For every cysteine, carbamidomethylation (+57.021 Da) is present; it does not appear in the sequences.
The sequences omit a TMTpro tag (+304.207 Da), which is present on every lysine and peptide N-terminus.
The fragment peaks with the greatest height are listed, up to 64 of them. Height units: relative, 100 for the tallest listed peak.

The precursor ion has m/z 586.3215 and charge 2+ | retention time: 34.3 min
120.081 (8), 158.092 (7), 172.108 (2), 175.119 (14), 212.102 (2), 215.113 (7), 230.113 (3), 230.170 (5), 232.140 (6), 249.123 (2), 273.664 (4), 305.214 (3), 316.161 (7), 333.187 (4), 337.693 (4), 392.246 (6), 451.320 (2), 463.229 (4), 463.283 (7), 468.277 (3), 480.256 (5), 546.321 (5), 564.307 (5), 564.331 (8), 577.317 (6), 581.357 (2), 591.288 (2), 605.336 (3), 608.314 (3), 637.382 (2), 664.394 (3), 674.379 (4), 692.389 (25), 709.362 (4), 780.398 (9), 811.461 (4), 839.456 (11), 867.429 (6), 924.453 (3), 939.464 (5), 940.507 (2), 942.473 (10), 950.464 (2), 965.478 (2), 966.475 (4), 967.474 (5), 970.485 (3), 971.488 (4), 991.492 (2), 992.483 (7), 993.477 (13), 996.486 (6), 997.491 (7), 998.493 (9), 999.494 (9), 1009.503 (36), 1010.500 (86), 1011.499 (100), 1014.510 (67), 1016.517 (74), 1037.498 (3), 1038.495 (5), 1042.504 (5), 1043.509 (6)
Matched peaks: 692.389 is b4; 175.119 is y1; 839.456 is b5; 780.398 is y7; 564.331 is b3; 120.081 is F immonium; 463.283 is b2; 158.092 is y1-NH3; 316.161 is y3-NH3; 215.113 is y2-NH3; 577.317 is parent-H2O^2+; 232.140 is y2; 392.246 is b1; 480.256 is y4; 546.321 is b3-H2O; 709.362 is y6; 463.229 is y4-NH3; 333.187 is y3; 674.379 is b4-H2O; 811.461 is a5; 608.314 is y5; 305.214 is tag ion; 664.394 is a4; 940.507 is b6; 591.288 is y5-NH3
Best match: SATQFTGR, high, 99%
Elemental formula: C44[13C]7H83N13[15N]2O16 | Theoretical neutral mass: 1170.6318 Da | Cleavages seen: 7 of 7 | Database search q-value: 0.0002 | Protein match: NAD(P)H-hydrate epimerase (NAXE, Q8NCW5) | Measured neutral mass: 1170.628 Da | Residues the ladder does not order: none

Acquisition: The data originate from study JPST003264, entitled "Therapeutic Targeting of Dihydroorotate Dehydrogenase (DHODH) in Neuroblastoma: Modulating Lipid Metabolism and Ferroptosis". Species: Homo sapiens. Experimental condition: strain: SK-N-BE(2)C; material: cells; medium: DMEM with 10% fetal bovine serum; mixed conditions: Regorafenib vs DMSO vehicle, DHODH shRNA knockdown vs LacZ control; fraction: fraction 7. Proteins were cut into peptides with trypsin. Note that the data were acquired on Orbitrap Fusion Lumos with HCD fragmentation.